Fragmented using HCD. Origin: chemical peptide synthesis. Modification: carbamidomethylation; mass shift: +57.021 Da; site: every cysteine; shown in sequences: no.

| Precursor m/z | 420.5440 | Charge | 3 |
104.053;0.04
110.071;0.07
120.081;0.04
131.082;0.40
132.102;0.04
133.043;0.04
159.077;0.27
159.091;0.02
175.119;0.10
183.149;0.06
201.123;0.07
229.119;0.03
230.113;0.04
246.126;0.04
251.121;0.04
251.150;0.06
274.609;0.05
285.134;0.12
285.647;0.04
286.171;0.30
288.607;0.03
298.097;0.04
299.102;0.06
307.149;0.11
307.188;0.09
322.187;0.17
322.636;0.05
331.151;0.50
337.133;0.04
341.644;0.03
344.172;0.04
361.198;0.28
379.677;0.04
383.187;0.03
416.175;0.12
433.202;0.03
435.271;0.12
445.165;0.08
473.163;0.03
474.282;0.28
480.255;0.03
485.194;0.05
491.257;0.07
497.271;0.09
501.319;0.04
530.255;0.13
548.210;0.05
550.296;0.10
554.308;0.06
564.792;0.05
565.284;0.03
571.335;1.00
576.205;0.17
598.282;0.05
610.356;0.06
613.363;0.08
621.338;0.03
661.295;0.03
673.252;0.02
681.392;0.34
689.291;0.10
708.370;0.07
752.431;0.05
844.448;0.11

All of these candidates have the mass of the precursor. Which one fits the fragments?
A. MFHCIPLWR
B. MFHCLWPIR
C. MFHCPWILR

Option A. b and y ions that find a matching peak: 12 for A, 10 for B and 9 for C.

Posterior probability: 0.99
Ion assignments:
mz,ion
104.053,imm(M)
110.071,imm(H)
120.081,imm(F)
133.043,imm(C(cam))
159.091,imm(W)
175.119,y(1)
251.121,a(2)
285.134,internal FH
286.171,y(4)(2+)
288.607,b(4)(2+)
298.097,internal HC
344.172,y(2)-17
361.198,y(2)
416.175,b(3)
445.165,internal FHC
474.282,y(3)
491.257,y(7)(2+)
548.210,a(4)
554.308,y(4)-17
564.792,y(8)(2+)
571.335,y(4)
576.205,b(4)
661.295,a(5)
689.291,b(5)
844.448,y(6)